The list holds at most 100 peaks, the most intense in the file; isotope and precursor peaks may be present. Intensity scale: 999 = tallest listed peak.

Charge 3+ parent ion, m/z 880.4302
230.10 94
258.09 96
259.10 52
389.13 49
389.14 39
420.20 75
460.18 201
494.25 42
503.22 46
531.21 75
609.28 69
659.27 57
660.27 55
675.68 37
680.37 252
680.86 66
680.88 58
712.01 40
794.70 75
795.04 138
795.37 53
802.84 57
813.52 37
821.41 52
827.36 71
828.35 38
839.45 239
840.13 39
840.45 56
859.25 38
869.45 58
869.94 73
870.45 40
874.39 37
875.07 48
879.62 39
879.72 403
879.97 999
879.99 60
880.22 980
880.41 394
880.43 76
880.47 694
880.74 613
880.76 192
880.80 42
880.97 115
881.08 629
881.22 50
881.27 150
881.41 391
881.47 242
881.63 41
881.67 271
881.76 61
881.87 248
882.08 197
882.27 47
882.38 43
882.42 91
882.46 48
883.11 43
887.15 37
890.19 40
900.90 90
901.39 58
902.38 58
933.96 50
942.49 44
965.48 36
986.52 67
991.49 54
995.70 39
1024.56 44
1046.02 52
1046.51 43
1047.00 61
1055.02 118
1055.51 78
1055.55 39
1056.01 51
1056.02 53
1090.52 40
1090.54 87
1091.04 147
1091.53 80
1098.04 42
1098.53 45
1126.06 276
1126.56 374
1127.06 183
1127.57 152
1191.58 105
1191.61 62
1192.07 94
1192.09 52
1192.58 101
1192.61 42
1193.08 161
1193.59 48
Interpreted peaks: y19^2 = 1126.56, y7 = 839.45, b4 = 460.18, y18^2 = 1091.04, y20^3 = 795.04, y17^2 = 1055.02, y20^2 = 1191.58, b2 = 258.09, a2 = 230.10, b15^2 = 900.90, b5 = 531.21, b14^2 = 827.36, y8 = 986.52, y14^2 = 869.45, b6 = 659.27, b3 = 389.13
Proposed peptide: AWMAAQDQPHEQFIFPEEVLPR
Est. probability: 0.99
Mods: none | Theoretical neutral mass: 2638.2638 Da | Neutral mass: 2638.269 Da | Residues the ladder does not order: A1-W2, D7-Q8, P9-I14, P16-R22

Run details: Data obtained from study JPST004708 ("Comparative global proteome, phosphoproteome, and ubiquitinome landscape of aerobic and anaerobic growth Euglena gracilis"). Organism(s): Euglena gracilis. Recorded for this sample: strain: NIES-48; material: cells; treatment: anaerobic (sealed, dark, no shaking, 2 days); medium: nitrogen-free modified Cramer-Myers medium pH 3.5; extract: K-epsilon-GG ubiquitin remnant peptide enrichment; method: timsTOF HT, 60 min gradient, DDA. For digestion, trypsin was used. Fragment masses are of low resolution, good to about 0.5 m/z.